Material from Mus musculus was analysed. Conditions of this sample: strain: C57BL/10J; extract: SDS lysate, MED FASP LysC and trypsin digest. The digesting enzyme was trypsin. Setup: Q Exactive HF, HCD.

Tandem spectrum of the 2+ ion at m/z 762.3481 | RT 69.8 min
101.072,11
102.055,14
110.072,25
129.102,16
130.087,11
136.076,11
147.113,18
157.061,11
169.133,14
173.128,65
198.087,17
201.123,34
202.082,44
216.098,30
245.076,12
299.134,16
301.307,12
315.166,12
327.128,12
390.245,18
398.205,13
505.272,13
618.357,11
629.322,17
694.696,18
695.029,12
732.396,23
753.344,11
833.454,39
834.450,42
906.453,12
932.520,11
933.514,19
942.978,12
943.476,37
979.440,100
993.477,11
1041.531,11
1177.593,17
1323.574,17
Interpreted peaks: Q immonium 101.072, E immonium 102.055, y1-H2O 129.102, y1-NH3 130.087, y1 147.113, a2 173.128, b2 201.123, b3 315.166, b4-H2O 398.205, y6 753.344, y8 979.440, y11 1323.574
Rank 1: TVNTEPEMMQCLK [0.90]
Theoretical neutral mass: 1522.6830 Da | Precursor error: -0.9 ppm | Cleavages seen: 5 of 12 | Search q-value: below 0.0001 | Protein: Kinesin-like protein KIF21A (Kif21a, Q9QXL2) | Location: 194-206 | Measured neutral mass: 1522.682 Da
Probable co-eluting peptide: SNPVHEIQSLDEVTNLDRSK, 3+, precursor 761.05. Ions: b2 202.082, b3 299.134, y3 390.245, y4 505.272, y5 618.357, y6 732.396, y8 932.520